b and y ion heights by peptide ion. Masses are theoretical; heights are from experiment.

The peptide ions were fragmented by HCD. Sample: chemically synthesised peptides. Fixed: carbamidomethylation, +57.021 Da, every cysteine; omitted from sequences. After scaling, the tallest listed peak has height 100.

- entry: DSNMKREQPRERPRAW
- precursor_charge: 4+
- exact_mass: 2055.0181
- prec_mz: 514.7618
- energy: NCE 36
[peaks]
(203.07, 19%) b2
(205.10, 4%) y1
(276.13, 2%) y2
(317.11, 6%) b3
(343.20, 11%) y5^2
(399.22, 30%) y9^3
(407.72, 2%) y6^2
(432.24, 2%) y3
(442.23, 11%) y10^3
(494.27, 11%) y11^3
(509.92, 11%) b12^3
(529.29, 15%) y4
(534.30, 9%) y8^2
(536.97, 21%) y12^3
(580.65, 47%) y13^3
(594.30, 13%) b14^3
(598.33, 9%) y9^2
(617.98, 11%) b15^3
(618.66, 100%) y14^3
(647.67, 34%) y15^3
(686.33, 4%) b11^2
(861.39, 6%) b7

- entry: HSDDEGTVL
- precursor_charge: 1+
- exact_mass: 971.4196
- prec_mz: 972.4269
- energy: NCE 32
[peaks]
(225.10, 73%) b2
(340.13, 32%) b3
(455.15, 97%) b4
(584.19, 100%) b5
(641.22, 59%) b6
(742.26, 84%) b7
(841.33, 93%) b8

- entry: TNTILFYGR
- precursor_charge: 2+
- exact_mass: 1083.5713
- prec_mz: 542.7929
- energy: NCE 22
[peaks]
(175.12, 1%) y1
(216.10, 42%) b2
(232.14, 7%) y2
(317.15, 31%) b3
(328.18, 1%) y5^2
(395.20, 17%) y3
(430.23, 17%) b4
(435.25, 3%) y7^2
(492.27, 2%) y8^2
(542.27, 67%) y4
(655.36, 100%) y5
(690.38, 2%) b6
(768.44, 33%) y6
(869.49, 49%) y7
(983.53, 1%) y8